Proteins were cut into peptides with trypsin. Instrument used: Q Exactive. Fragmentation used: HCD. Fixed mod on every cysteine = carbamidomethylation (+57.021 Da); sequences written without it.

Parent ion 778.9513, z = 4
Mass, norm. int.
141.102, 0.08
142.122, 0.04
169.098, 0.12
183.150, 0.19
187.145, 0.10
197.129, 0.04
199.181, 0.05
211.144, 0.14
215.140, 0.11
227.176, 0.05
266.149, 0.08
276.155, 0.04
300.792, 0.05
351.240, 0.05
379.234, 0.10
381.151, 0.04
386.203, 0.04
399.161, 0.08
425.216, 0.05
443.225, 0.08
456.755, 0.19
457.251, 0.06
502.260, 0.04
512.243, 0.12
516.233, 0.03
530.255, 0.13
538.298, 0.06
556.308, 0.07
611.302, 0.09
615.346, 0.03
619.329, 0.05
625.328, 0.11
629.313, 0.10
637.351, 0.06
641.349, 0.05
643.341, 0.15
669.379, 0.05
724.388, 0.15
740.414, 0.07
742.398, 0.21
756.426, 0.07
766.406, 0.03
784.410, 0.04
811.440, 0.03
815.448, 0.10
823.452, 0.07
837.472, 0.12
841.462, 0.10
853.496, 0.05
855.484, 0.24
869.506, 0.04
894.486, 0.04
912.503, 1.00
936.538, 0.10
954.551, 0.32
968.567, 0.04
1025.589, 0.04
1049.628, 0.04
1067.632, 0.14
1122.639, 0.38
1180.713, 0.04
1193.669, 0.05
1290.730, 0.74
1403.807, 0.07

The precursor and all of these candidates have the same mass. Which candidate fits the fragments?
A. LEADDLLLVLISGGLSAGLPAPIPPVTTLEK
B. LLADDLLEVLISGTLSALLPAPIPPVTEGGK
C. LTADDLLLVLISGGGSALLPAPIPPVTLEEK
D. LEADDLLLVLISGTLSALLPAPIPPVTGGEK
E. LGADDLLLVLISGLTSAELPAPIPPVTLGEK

The peptide is LTADDLLLVLISGGGSALLPAPIPPVTLEEK (C). Number of matched b and y ions: 1 for A, 3 for B, 18 for C, 2 for D and 2 for E.

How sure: 99%
Peak annotations:
int. PA-CO	141.102
int. PA	169.098
int. LP-CO	183.150
a(2)	187.145
b(2)-H2O	197.129
int. LL-CO	199.181
int. LP	211.144
b(2)	215.140
int. LL	227.176
int. PAP	266.149
y(2)	276.155
int. LPAP	379.234
y(8) 2+	456.755
b(5)	516.233
b(6)-H2O	611.302
y(5)	619.329
b(6)	629.313
y(12)-NH3 2+	637.351
b(7)-H2O	724.388
b(7)	742.398
y(7)	815.448
b(8)-H2O	837.472
b(8)	855.484
y(8)-H2O	894.486
y(8)	912.503
b(9)-H2O	936.538
b(9)	954.551
y(9)	1025.589
b(10)-H2O	1049.628
b(10)	1067.632
y(10)	1122.639
b(11)	1180.713
y(11)	1193.669
y(12)	1290.730
y(13)	1403.807